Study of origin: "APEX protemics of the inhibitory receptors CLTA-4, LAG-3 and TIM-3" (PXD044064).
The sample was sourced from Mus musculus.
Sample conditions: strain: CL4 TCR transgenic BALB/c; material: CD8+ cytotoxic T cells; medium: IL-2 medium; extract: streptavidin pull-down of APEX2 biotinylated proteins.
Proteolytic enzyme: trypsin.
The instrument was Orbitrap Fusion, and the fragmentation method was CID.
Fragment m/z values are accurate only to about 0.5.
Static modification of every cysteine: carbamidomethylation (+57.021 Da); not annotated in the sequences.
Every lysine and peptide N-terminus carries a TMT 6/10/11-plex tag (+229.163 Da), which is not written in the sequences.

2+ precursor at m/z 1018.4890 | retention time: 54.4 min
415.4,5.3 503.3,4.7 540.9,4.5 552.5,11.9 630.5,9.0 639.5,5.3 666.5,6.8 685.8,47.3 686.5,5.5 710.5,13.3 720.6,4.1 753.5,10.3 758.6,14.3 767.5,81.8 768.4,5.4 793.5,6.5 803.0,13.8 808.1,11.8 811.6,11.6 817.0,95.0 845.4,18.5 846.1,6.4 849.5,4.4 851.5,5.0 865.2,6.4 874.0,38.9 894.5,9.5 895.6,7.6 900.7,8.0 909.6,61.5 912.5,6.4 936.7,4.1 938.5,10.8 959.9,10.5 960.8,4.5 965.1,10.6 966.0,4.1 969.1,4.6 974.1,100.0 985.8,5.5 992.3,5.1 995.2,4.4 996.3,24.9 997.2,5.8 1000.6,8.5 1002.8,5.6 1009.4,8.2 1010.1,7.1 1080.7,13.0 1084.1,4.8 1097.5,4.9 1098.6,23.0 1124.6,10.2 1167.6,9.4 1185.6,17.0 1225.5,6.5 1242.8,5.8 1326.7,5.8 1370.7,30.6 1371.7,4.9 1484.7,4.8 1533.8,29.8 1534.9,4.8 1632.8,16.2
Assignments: y6 503.3, y7 +Y 666.5, y9 +GQ 851.5, y10 +S 938.5, y11 +W 1124.6, y13 +TT 1326.7, y15 +SA 1484.7, b2 +NA 415.4, b3 +H 552.5, b4 +S 639.5, b5 +A 710.5, b7 +TT 912.5, b8 +W 1098.6, b9 +S 1185.6, b10 +G 1242.8, b11 +Q 1370.7, b11 2+ 685.8, b12 +Y 1533.8, b12 2+ 767.5, b13 +V 1632.8, b13 2+ 817.0, b14 2+ +G 845.4, b15 2+ +G 874.0, b16 2+ +A 909.6, b17 2+ +E 974.1, b6-H2O 793.5, b7-H2O 894.5, b8-H2O 1080.7, b9-H2O 1167.6, b12-H2O 2+ 758.6, b13-H2O 2+ 808.1, b6 or y16 2+ 811.6, parent-H2O 2+ 1009.4, b11 iso1 1371.7, b12 iso1 1534.9
Rank 1: NAHSATTWSGQYVGGAEA
Posterior probability: 0.99
Formula: C85[13C]4H131N24[15N]O30
Theoretical neutral mass: 2034.9598 Da
Error: +1.8 ppm
Backbone bonds with an ion: 15 of 17
Protein match: Streptavidin (P22629)
Location: 109-126
Organism: Streptomyces avidinii
Neutral mass: 2034.963 Da